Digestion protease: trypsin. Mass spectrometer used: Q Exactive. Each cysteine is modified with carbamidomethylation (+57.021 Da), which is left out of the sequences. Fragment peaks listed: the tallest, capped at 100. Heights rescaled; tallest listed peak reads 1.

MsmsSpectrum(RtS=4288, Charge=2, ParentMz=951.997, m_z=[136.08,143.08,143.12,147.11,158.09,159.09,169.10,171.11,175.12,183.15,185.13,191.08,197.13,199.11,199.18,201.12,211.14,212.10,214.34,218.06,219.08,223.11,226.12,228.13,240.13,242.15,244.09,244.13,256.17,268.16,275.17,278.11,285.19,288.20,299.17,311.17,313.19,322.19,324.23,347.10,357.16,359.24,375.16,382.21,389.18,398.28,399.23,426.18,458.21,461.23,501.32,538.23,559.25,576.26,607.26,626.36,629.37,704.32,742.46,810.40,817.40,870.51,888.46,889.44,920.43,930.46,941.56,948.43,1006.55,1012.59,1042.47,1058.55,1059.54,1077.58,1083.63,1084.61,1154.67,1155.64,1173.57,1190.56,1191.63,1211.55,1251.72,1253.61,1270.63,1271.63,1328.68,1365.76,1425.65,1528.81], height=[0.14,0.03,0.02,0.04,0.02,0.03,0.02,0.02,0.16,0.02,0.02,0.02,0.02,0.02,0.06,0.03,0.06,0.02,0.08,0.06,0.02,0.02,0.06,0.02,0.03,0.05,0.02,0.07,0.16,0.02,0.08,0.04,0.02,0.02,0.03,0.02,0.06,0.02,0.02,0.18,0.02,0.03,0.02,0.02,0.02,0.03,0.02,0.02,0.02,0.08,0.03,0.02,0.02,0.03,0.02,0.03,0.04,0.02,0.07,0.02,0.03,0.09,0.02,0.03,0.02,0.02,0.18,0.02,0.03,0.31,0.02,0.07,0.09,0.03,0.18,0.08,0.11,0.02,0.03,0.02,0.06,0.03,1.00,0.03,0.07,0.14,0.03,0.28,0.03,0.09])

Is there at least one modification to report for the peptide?
No, none.

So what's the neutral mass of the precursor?
Computed: 1901.979 Da. Method: (m/z − 1.00728) × 2.

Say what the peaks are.
y1 175.12
y2 288.20
y3 359.24
y5 501.32
y6 629.37
y7 742.46
y8 870.51
y9 941.56
y10 1012.59
y11 1083.63
y12 1154.67
y13 1251.72
y13++ 626.36
y14 1365.76
y15 1528.81
b3 244.13
b4 375.16
b5 538.23
y1-NH3 158.09
b3-H2O 226.12
b4-H2O 357.16
internal AA 143.08
internal PA 169.10
internal AL 185.13
internal SM-CO 191.08
internal NP 212.10
internal SM 219.08
internal PAA 240.13
internal QL 242.15
internal AAL 256.17
internal YN 278.11
internal PAAA 311.17
internal AQL 313.19
internal PAAAA 382.21
imm. Y 136.08

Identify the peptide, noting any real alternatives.
GVSMYNPAAAAQLQAAALR, 0.99

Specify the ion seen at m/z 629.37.
What appears at m/z 629.37 is y6, namely the last 6 residues (QAAALR), charge 1+.

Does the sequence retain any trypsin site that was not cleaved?
No site was missed.